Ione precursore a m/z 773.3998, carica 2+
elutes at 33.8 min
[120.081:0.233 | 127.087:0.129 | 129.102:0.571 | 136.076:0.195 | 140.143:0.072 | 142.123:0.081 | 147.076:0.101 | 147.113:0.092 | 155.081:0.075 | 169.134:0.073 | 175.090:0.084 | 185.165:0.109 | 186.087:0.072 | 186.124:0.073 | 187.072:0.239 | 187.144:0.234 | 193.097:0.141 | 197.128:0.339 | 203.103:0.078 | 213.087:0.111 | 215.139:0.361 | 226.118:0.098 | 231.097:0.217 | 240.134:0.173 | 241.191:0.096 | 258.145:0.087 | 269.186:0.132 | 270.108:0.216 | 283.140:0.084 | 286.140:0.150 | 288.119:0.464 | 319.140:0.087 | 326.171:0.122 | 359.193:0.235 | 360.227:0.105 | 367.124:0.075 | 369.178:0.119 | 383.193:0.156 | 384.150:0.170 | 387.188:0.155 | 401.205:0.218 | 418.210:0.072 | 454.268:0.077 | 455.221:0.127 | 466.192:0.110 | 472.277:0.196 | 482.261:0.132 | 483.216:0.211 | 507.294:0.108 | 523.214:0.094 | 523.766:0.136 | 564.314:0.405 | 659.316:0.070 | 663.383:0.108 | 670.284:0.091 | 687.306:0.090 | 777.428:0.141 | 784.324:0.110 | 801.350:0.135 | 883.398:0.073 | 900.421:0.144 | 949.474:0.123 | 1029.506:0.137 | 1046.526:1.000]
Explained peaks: 147.113 = y1 +K; 360.227 = y3 +NV; 507.294 = y4 +F; 564.314 = y5 +G; 663.383 = y6 +V; 777.428 = y7 +N; 949.474 = y9 +GD; 1046.526 = y10 +P; 523.766 = y10++; 215.139 = b2 +LT; 401.205 = b4 +EG; 129.102 = y1-H2O; 1029.506 = y10-NH3; 197.128 = b2-H2O; 326.171 = b3-H2O; 383.193 = b4-H2O; 482.261 = b5-H2O; 187.144 = a2; 127.087 = int(PG-CO); 155.081 = int(PG); 187.072 = int(EG); 203.103 = int(TE-CO); 213.087 = int(TE-H2O); 231.097 = int(TE); 270.108 = int(PGD); 286.140 = int(EGV); 288.119 = int(TEG); 319.140 = int(GFN); 369.178 = int(VPGD); 384.150 = int(PGDN); 387.188 = int(TEGV); 418.210 = int(NVGF); 120.081 = F immonium
Peptide: LTEGVPGDNVGFNVK, 99%
Modifications: none | Chemical formula: C68H108N18O23 | Calculated monoisotopic mass: 1544.7835 Da | Precursor error: +1.0 ppm | Explained intensity: 67% | Bond coverage: 10 of 14 | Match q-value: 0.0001 | Residues the ladder does not order: L1-T2, E3-G4, G7-D8, N13-V14

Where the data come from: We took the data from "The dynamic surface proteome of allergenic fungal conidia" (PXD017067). Live conidia washed in ammonium bicarbonate, shaved with trypsin for 5 min, filtered and dried; secreted proteins purified by C4 SPE and digested. Nano-RSLC C18 reversed-phase, Q Exactive Plus/HF, positive mode, Top10 DDA with HCD. The sample: organism: Alternaria alternata; material: resting conidia. Digested with trypsin.